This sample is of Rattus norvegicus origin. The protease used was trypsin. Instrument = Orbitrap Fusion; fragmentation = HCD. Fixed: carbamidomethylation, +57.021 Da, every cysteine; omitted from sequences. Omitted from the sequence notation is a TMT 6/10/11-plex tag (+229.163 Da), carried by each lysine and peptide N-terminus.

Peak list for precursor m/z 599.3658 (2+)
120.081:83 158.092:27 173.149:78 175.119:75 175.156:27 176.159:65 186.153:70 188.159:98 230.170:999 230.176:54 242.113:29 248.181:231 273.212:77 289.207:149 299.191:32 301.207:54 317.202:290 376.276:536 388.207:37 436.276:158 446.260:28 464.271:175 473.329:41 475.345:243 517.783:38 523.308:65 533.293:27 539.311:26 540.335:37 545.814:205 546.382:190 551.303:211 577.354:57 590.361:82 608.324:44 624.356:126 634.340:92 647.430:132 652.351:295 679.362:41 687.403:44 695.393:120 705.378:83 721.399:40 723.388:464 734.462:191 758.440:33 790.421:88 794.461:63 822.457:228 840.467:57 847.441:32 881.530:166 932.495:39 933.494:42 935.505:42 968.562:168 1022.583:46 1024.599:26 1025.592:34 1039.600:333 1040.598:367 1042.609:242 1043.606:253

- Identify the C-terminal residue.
  K = lysine.

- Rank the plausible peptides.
  SFSTAVK (confidence 99%)

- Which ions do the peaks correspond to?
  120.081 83 imm(F)
158.092 27 n/a
173.149 78 n/a
175.119 75 n/a
175.156 27 n/a
176.159 65 n/a
186.153 70 n/a
188.159 98 n/a
230.170 999 cleaved tag
230.176 54 n/a
242.113 29 n/a
248.181 231 n/a
273.212 77 n/a
289.207 149 a1
299.191 32 n/a
301.207 54 n/a
317.202 290 b1
376.276 536 y1
388.207 37 n/a
436.276 158 a2
446.260 28 b2-H2O
464.271 175 b2
473.329 41 n/a
475.345 243 y2
517.783 38 n/a
523.308 65 a3
533.293 27 b3-H2O
539.311 26 n/a
540.335 37 n/a
545.814 205 n/a
546.382 190 y3
551.303 211 b3
577.354 57 n/a
590.361 82 precursor-H2O++
608.324 44 n/a
624.356 126 a4
634.340 92 b4-H2O
647.430 132 y4
652.351 295 b4
679.362 41 n/a
687.403 44 n/a
695.393 120 a5
705.378 83 b5-H2O
721.399 40 n/a
723.388 464 b5
734.462 191 y5
758.440 33 n/a
790.421 88 n/a
794.461 63 a6
822.457 228 b6
840.467 57 n/a
847.441 32 n/a
881.530 166 y6
932.495 39 n/a
933.494 42 n/a
935.505 42 n/a
968.562 168 n/a
1022.583 46 n/a
1024.599 26 n/a
1025.592 34 n/a
1039.600 333 n/a
1040.598 367 n/a
1042.609 242 n/a
1043.606 253 n/a

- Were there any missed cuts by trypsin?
  None were missed.